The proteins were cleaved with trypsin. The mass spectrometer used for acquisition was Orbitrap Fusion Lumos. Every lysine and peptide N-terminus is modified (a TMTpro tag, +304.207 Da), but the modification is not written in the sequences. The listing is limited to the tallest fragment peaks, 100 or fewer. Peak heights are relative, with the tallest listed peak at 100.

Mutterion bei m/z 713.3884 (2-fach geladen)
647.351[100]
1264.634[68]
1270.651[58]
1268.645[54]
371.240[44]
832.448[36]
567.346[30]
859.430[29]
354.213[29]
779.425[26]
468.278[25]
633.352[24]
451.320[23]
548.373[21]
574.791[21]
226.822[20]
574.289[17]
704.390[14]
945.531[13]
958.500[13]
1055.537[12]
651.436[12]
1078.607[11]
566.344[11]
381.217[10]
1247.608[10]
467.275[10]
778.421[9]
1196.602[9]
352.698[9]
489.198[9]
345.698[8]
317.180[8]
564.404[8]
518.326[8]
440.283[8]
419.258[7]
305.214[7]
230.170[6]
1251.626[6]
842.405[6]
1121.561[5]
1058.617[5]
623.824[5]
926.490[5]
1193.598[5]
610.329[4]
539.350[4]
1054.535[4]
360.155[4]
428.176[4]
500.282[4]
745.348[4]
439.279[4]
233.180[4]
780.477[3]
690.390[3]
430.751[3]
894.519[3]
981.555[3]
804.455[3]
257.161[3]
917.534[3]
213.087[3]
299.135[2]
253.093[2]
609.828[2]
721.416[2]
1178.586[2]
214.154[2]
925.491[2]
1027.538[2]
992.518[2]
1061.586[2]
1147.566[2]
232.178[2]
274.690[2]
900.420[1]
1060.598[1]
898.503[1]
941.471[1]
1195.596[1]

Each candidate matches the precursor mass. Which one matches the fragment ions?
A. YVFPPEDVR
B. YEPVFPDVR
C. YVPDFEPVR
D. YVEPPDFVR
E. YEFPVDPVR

Answer: C
Series b and y, matched ions: 4 for A, 2 for B, 10 for C, 4 for D and 4 for E.

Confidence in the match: very high, 99%
Fragment assignments:
y2-NH3	257.161
intact tag	305.214
y3-NH3	354.213
internal-PDF	360.155
y3	371.240
a1	440.283
b1	468.278
internal-PDFE	489.198
y4	500.282
a2	539.350
b2	567.346
y5	647.351
precursor-H2O^2	704.390
y6-NH3	745.348
b4	779.425
y7-NH3	842.405
y7	859.430
a5	898.503
b5	926.490
y8-NH3	941.471
y8	958.500
a6	1027.538
b6	1055.537
Another precursor seems to contribute: NVDAQLLPSNESLK, 3+, precursor 712.74. Ions: y1 451.320, b2 518.326, y2 564.404, b3 633.352, y3 651.436, y4 780.477, b5 832.448, y5 894.519, b6 945.531, y6 981.555, b7 1058.617, y7 1078.607